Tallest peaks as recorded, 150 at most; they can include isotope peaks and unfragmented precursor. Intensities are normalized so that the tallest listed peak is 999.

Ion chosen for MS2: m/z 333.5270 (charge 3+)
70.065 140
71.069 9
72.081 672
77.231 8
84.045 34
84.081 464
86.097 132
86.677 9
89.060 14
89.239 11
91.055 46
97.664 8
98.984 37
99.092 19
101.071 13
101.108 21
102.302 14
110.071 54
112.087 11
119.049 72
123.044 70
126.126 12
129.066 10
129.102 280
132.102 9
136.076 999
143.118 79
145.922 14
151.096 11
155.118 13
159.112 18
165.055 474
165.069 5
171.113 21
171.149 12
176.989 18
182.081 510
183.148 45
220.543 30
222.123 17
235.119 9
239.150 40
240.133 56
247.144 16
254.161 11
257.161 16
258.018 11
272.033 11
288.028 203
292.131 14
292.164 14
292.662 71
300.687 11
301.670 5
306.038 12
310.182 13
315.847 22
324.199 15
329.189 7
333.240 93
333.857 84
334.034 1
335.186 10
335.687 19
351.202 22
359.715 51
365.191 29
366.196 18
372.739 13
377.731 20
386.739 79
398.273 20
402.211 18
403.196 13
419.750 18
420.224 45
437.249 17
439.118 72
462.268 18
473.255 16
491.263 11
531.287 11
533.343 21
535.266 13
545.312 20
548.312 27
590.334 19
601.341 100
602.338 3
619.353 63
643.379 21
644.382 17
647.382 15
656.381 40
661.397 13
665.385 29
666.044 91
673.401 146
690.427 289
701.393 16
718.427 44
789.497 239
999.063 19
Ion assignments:
* 182.081 = y(1)
* 257.161 = b(2)
* 420.224 = b(3)
* 548.312 = b(4)
* 619.353 = b(5)
* 310.182 = b(5)(2+)
* 718.427 = b(6)
* 359.715 = b(6)(2+)
* 239.150 = b(2)-18
* 240.133 = b(2)-17
* 402.211 = b(3)-18
* 403.196 = b(3)-17
* 531.287 = b(4)-17
* 601.341 = b(5)-18
* 301.670 = b(5)-17(2+)
* 701.393 = b(6)-17
* 351.202 = b(6)-17(2+)
* 101.108 = a(1)
* 690.427 = a(6)
* 143.118 = internal-AV-28
* 171.113 = internal-AV
* 292.131 = internal-QY
* 292.164 = internal-YK
* 398.273 = internal-KAVV
* 462.268 = internal-YKAV
* 491.263 = internal-QYKA
* 72.081 = immonium V
* 84.045 = immonium Q-17
* 84.081 = immonium K-17
* 101.071 = immonium Q
* 136.076 = immonium Y
Possible peptides:
* KQYKAVVY (0.99)
Elemental formula: C48H75N11O12 | Precursor mass error: -0.5 ppm | Bond coverage: 6 of 7 | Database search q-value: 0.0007 | Protein: Guanine nucleotide-binding protein G(i) subunit alpha-1 (GNAI1, P63096) | Protein positions: 67-74 | Measured neutral mass: 997.559 Da | Order not shown by the fragments: K1-Q2

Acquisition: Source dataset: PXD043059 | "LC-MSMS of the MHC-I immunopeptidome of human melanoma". The specimen is from Homo sapiens. The sample: extract: MHC class I immunoprecipitated peptides. The workflow contained no protease digestion step. The instrument was orbitrap.